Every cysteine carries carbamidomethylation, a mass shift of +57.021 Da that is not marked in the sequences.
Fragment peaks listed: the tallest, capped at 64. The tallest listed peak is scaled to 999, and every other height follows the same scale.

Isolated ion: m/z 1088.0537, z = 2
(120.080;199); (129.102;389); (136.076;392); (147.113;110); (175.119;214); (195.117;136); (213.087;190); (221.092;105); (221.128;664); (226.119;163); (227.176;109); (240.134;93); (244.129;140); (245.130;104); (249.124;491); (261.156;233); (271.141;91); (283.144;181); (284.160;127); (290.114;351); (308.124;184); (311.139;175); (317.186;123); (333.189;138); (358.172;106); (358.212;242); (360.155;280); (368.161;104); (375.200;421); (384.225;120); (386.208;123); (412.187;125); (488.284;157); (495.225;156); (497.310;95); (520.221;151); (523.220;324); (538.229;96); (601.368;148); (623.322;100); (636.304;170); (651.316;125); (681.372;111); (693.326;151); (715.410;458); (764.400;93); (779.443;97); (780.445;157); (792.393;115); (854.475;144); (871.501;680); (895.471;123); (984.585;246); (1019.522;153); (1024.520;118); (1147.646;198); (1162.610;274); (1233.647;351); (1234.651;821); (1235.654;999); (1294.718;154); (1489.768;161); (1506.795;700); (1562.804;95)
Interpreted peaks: y1 (147.113) | y3 (261.156) | y4 (375.200) | y5 (488.284) | y6 (601.368) | y7 (715.410) | y9 (871.501) | y10 (984.585) | y11 (1147.646) | y12 (1294.718) | y14 (1506.795) | b2 (249.124) | b3 (412.187) | y1-H2O (129.102) | y3-NH3 (244.129) | y4-NH3 (358.172) | y9-NH3 (854.475) | y14-NH3 (1489.768) | b5-H2O (538.229) | b6-H2O (651.316) | a2 (221.128) | int. PD (213.087) | int. YG (221.092) | int. LL (227.176) | int. GVN (271.141) | int. FY-CO (283.144) | int. YGS-H2O (290.114) | int. YGS (308.124) | int. FY (311.139) | int. PDF (360.155) | int. FYG (368.161) | int. IGVN (384.225) | int. PDFY (523.220) | int. PDFYI (636.304) | int. PDFYIG (693.326) | immonium F (120.080) | immonium Y (136.076)
Leading candidate: TFYGSLPDFYIGVNLLNGGK (90%)
Modified residues: none
Elemental formula: C103H151N23O29
Calculated monoisotopic mass: 2174.1048 Da
Matched intensity: 62%
Order not shown by the fragments: T1-F2, G4-L6, P7-D8, G12-V13

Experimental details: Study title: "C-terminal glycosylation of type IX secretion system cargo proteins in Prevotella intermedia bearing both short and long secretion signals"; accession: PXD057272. Biological source: Prevotella intermedia ATCC 25611 = DSM 20706. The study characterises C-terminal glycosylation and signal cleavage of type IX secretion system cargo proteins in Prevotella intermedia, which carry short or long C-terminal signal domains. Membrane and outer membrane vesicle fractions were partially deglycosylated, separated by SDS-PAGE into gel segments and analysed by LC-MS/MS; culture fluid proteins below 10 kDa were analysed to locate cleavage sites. Conditions of this sample: strain: ATCC 25611; medium: brain-heart infusion and tryptic soy broth with hemin, vitamin K and cysteine; time: 24 h growth. Digested with trypsin. Instrument used: Orbitrap Fusion Lumos.